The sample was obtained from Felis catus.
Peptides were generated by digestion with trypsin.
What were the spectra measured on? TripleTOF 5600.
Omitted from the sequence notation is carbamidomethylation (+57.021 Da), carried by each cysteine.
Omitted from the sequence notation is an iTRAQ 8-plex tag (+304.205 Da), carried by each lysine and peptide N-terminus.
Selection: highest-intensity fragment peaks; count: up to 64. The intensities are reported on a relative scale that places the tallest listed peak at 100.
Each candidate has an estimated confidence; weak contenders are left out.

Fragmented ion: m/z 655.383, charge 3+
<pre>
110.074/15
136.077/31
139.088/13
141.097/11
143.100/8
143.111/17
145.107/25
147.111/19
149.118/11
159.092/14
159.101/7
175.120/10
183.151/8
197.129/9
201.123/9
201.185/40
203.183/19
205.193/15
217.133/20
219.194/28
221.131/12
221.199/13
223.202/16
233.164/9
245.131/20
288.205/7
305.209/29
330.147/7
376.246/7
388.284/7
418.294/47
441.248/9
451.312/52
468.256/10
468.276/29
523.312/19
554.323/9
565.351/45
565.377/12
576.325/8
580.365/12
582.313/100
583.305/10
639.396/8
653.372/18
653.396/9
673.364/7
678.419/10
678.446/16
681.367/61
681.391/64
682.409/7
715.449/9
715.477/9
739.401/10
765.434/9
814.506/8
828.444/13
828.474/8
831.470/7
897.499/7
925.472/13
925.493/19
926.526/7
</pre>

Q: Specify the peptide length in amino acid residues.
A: Residues: 11.

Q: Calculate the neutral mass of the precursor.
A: First m/z − 1.00728, then × 3: 1963.127 Da.

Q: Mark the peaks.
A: y1 = 451.312, y2 = 565.351, y3 = 678.446, b1 = 468.276, b2 = 582.313, b3 = 681.391, b5 = 925.493, a2 = 554.323, a3 = 653.396, a5 = 897.499, imm Y = 136.077, tag ion = 305.209

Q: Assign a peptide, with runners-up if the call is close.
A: YNVPFLTFINK (almost certain, 99%)